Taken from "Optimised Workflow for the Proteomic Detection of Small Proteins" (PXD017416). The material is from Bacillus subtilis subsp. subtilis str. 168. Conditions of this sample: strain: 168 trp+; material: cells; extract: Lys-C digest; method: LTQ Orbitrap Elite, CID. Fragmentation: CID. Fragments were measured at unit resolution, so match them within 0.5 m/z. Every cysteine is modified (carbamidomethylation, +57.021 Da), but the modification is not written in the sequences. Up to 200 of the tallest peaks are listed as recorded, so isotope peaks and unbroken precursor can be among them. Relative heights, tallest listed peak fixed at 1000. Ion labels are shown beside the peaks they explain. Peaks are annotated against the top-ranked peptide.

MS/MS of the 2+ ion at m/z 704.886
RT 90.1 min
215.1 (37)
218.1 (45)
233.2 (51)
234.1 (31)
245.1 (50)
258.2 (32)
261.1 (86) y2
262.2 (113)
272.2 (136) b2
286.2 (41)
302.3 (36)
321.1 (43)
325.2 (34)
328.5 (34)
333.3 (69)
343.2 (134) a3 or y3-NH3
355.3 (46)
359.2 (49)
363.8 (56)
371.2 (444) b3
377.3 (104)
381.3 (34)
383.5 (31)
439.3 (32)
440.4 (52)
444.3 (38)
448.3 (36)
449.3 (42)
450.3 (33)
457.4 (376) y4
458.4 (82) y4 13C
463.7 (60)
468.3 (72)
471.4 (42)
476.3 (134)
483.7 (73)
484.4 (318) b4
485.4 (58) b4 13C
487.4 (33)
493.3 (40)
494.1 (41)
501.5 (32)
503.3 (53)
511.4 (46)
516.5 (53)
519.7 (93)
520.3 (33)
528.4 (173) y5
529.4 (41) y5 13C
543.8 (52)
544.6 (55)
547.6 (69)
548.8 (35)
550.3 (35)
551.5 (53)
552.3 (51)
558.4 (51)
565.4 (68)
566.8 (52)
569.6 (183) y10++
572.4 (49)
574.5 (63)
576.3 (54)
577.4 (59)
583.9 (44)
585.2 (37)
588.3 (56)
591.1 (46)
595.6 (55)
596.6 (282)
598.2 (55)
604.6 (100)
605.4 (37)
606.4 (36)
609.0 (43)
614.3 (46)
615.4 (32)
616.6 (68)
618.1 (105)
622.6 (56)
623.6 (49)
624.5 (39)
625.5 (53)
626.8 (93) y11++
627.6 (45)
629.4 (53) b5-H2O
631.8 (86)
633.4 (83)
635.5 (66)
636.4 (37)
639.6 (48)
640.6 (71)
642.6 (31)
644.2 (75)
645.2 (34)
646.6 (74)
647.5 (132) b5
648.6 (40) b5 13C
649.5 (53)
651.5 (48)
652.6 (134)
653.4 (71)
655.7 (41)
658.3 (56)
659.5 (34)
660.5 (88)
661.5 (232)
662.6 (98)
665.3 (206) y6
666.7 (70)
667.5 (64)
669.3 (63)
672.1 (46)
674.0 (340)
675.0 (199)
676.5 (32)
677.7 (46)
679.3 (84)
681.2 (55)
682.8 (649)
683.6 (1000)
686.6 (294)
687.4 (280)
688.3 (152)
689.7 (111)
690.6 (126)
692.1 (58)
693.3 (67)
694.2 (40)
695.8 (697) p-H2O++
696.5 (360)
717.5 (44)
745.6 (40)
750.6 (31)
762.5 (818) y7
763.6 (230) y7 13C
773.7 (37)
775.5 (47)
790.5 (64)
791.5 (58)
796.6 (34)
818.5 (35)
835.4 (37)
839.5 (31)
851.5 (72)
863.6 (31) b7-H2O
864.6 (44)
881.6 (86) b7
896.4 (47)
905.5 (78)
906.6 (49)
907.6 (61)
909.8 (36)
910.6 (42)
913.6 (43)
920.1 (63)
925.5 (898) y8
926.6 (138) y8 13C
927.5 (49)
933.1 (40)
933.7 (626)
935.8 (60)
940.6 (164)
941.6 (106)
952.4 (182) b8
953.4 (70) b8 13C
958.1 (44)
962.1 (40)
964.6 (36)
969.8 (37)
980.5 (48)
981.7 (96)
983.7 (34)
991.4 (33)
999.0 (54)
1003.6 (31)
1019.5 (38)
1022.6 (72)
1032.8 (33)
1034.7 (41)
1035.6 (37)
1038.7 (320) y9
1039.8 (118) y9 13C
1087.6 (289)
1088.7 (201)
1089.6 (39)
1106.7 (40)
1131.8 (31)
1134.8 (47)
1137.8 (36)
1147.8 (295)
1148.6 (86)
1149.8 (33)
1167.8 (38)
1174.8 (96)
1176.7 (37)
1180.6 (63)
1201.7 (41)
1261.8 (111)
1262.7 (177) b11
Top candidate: [Carbamyl]-IDVIYPHAPVNK
Est. probability: 80%